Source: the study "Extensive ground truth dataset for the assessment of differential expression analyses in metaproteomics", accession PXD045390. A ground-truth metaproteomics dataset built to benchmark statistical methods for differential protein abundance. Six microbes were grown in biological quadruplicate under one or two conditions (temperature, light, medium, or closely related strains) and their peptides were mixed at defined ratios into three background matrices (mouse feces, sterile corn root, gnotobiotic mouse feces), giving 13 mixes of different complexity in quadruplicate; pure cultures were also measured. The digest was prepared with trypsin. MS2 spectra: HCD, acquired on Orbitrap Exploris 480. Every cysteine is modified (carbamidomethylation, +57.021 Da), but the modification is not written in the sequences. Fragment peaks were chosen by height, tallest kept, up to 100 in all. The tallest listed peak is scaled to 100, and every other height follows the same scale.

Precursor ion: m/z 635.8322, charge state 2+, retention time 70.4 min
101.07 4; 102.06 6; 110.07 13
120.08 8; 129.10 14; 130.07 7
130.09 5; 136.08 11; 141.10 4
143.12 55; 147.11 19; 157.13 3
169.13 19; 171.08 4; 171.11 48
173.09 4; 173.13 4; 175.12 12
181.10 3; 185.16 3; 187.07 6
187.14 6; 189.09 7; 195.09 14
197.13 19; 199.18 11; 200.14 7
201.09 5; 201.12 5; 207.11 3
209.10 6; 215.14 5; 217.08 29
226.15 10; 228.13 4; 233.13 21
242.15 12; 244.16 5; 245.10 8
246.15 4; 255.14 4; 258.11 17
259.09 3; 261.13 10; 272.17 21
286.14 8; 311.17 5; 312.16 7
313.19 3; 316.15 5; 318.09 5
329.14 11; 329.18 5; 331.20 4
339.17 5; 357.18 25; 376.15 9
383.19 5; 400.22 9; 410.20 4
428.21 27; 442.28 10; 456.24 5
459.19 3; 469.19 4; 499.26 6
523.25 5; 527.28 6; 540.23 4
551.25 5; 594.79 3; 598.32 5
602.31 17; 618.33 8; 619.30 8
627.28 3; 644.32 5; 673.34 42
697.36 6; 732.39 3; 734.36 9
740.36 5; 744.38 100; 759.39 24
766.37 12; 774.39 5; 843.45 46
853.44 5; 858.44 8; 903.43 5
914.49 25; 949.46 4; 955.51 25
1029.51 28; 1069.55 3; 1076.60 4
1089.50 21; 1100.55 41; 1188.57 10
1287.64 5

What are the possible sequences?
AVADAVAACGLPR
How sure: 0.99

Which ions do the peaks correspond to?
- y1, 175.12
- y2, 272.17
- y4, 442.28
- y5, 602.31
- y6, 673.34
- y7, 744.38
- y8, 843.45
- y9, 914.49
- y10, 1029.51
- y11, 1100.55
- b2, 171.11
- b3, 242.15
- b4, 357.18
- b5, 428.21
- b6, 527.28
- b7, 598.32
- y2-NH3, 255.14
- b4-H2O, 339.17
- b5-H2O, 410.20
- a2, 143.12
- a4, 329.18
- a5, 400.22
- internal AD, 187.07
- internal ADA, 258.11
- internal VAD, 286.14
- internal AVAA, 313.19
Probable co-eluting peptide: M[Oxidation]LDPM[Oxidation]VVGEEHYEVAR (3+), giving y2 246.15, b2 261.13, b3 376.15, y6 774.39, y7 903.43, y10 1188.57